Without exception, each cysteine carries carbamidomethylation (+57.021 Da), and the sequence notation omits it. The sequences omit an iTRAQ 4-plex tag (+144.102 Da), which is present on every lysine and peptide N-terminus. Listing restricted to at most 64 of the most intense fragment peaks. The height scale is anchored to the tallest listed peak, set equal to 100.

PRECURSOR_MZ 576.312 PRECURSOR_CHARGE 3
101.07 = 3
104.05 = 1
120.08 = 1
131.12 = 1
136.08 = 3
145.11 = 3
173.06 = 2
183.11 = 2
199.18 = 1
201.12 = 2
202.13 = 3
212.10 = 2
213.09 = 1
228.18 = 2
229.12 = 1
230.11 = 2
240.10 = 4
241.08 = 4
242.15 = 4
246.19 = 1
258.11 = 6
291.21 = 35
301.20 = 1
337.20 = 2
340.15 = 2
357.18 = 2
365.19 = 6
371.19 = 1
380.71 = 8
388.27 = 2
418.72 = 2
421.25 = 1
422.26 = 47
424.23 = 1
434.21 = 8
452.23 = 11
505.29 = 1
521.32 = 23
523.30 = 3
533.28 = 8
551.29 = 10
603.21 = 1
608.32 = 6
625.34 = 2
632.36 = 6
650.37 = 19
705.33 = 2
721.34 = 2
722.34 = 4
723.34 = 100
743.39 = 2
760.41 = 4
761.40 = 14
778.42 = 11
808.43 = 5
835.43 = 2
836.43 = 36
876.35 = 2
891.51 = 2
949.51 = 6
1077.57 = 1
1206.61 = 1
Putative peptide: GYSVGDLLQEVMK, probability 0.99
Molecular formula: C71[13C]6H127N17[15N]2O23S; Precursor neutral mass: 1725.914 Da
Peak assignments:
101.07 = 3 immonium Q
104.05 = 1 immonium M
120.08 = 1 ?
131.12 = 1 ?
136.08 = 3 immonium Y
145.11 = 3 tag ion
173.06 = 2 internal GD
183.11 = 2 ?
199.18 = 1 ?
201.12 = 2 internal DL-28
202.13 = 3 b1
212.10 = 2 ?
213.09 = 1 ?
228.18 = 2 ?
229.12 = 1 internal DL
230.11 = 2 internal QE-28
240.10 = 4 internal QE-18
241.08 = 4 ?
242.15 = 4 internal LQ
246.19 = 1 ?
258.11 = 6 internal QE
291.21 = 35 y1
301.20 = 1 ?
337.20 = 2 a2
340.15 = 2 ?
357.18 = 2 internal QEV
365.19 = 6 b2
371.19 = 1 internal LQE
380.71 = 8 y5-18^2
388.27 = 2 ?
418.72 = 2 ?
421.25 = 1 ?
422.26 = 47 y2
424.23 = 1 ?
434.21 = 8 b3-18
452.23 = 11 b3
505.29 = 1 ?
521.32 = 23 y3
523.30 = 3 a4
533.28 = 8 b4-18
551.29 = 10 b4
603.21 = 1 ?
608.32 = 6 b5
625.34 = 2 ?
632.36 = 6 y4-18
650.37 = 19 y4
705.33 = 2 b6-18
721.34 = 2 ?
722.34 = 4 ?
723.34 = 100 b6
743.39 = 2 ?
760.41 = 4 y5-18
761.40 = 14 y5-17
778.42 = 11 y5
808.43 = 5 a7
835.43 = 2 ?
836.43 = 36 b7
876.35 = 2 ?
891.51 = 2 y6
949.51 = 6 b8
1077.57 = 1 b9
1206.61 = 1 b10

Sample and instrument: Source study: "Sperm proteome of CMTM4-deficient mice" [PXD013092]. Species: Mus musculus. Recorded for this sample: material: sperm; itraq mix: Cmtm4 knockout and wild type. The peptides come from proteins digested with trypsin. For these measurements the instrument was Q Exactive.